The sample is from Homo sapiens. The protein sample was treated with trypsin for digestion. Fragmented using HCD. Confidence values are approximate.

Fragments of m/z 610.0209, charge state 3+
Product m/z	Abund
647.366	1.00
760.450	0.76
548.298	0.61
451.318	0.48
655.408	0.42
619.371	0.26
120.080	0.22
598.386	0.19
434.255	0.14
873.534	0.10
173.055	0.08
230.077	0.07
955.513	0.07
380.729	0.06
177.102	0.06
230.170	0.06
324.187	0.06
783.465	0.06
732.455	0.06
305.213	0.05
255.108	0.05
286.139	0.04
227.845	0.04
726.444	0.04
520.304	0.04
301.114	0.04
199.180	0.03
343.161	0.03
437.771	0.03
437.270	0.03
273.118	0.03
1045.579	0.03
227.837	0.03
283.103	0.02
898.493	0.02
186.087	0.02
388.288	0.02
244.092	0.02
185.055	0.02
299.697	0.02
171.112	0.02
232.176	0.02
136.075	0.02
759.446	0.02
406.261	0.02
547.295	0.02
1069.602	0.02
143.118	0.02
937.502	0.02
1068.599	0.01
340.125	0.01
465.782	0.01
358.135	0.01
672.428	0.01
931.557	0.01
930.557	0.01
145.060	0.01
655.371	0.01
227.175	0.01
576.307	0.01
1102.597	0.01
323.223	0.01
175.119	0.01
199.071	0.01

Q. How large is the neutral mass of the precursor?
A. Applying (m/z − 1.00728) × 3 yields 1827.041 Da.

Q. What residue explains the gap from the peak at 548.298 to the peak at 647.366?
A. The gap amounts to 99.068; the matching residue is valine (V) at residue mass 99.068.

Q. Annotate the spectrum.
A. 451.318: y1 +K(+304.21), 598.386: y2 +F, 299.697: y2 2+, 655.408: y3 +G, 726.444: y4 +A, 783.465: y5 +G, 898.493: y6 +D, 955.513: y7 +G, 1068.599: y8 +I, 434.255: b1 +(+304.21)-E, 548.298: b2 +N, 647.366: b3 +V, 760.450: b4 +L, 873.534: b5 +I, 930.557: b6 +G, 1045.579: b7 +D, 1102.597: b8 +G, 937.502: y7-H2O, 406.261: a1, 520.304: a2, 619.371: a3, 732.455: a4, 143.118: int. IG-CO, 145.060: int. GD-CO, 171.112: int. IG, 173.055: int. GD, 186.087: int. GAG, 199.180: int. LI-CO, 227.175: int. LI, 230.077: int. GDG, 244.092: int. DGA, 286.139: int. IGD, 301.114: int. GDGA, 343.161: int. IGDG, 120.080: imm F, 305.213: cleaved tag, 931.557: b6 M+1, 1069.602: y8 M+1

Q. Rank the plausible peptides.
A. (+304.21)-ENVLIGDGAGFK(+304.21) 0.99

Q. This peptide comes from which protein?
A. Medium-chain specific acyl-CoA dehydrogenase, mitochondrial (ACADM, P11310), residues 260 to 271.

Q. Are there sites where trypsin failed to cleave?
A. None present.

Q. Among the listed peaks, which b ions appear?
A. b1, b2, b3, b4, b5, b6, b7 and b8.